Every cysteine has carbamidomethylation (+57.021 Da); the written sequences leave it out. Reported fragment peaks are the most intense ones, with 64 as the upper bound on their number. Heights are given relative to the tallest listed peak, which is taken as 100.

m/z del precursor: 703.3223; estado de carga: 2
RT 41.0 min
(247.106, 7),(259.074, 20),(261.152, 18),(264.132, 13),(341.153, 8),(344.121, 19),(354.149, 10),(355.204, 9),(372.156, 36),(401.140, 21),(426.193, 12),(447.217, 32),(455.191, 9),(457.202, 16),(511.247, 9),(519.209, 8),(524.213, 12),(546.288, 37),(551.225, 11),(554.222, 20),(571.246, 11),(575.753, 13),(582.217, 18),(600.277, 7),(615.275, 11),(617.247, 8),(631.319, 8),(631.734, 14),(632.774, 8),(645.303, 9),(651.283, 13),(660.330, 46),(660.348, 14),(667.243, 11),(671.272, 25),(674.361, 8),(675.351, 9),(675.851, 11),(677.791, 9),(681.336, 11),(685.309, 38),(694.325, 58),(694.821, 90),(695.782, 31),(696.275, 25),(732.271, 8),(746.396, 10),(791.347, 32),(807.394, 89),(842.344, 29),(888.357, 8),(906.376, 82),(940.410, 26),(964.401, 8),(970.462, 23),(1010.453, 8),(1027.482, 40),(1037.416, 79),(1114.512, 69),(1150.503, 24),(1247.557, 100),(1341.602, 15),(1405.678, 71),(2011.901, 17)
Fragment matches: 261.152 -> y2, 264.132 -> a2, 447.217 -> y4, 455.191 -> internal-SGYF, 546.288 -> y5, 582.217 -> b5-NH3, 660.330 -> y6, 694.325 -> parent-H2O(2+), 694.821 -> parent-H2O(2+) M+1, 807.394 -> y7, 842.344 -> b7-H2O, 970.462 -> y8, 1010.453 -> y9-NH3, 1027.482 -> y9, 1114.512 -> y10
Peptide call: QYSGYFNVADNK (prob. 0.99)
Modified residues: none
Calculated mass: 1404.6310 Da
Backbone bonds with an ion: 8 of 11
Precursor neutral mass: 1404.630 Da

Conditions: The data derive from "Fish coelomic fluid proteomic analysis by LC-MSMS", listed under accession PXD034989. Peptides were produced with trypsin as the protease. Analysis was carried out on timsTOF Pro.